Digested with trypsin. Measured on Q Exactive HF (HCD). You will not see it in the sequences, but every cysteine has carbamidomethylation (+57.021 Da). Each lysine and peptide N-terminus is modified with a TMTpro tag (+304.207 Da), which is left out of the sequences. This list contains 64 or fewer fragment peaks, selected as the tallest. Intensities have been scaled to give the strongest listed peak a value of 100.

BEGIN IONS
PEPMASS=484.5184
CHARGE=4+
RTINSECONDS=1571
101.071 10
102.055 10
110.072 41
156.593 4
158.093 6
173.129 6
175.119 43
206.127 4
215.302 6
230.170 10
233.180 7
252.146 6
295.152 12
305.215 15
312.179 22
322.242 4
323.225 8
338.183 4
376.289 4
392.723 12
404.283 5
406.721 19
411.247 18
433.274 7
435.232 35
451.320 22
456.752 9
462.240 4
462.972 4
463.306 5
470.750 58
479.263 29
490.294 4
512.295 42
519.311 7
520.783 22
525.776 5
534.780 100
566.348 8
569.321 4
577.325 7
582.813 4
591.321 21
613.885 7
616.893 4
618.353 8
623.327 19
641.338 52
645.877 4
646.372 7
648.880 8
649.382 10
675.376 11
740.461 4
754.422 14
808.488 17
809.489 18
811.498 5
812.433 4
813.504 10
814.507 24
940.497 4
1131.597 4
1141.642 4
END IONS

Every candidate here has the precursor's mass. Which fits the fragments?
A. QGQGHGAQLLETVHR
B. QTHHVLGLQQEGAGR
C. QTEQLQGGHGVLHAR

Answer: A (QGQGHGAQLLETVHR).

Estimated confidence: 99%
Marked peaks: y1 175.119, y2 312.179, y2(2+) 156.593, y3 411.247, y3(2+) 206.127, y4 512.295, y5 641.338, y6 754.422, y6(3+) 252.146, b1 433.274, b2 490.294, b3 618.353, b4 675.376, b5 812.433, b5(2+) 406.721, b6(2+) 435.232, b7 940.497, b7(2+) 470.750, b8(2+) 534.780, b9(2+) 591.321, y1-NH3 158.093, y2-NH3 295.152, y5-H2O 623.327, b7-NH3(2+) 462.240, b8-H2O(2+) 525.776, b9-NH3(2+) 582.813, int. TVH 338.183, Q immonium 101.071, E immonium 102.055, H immonium 110.072, cleaved tag 305.215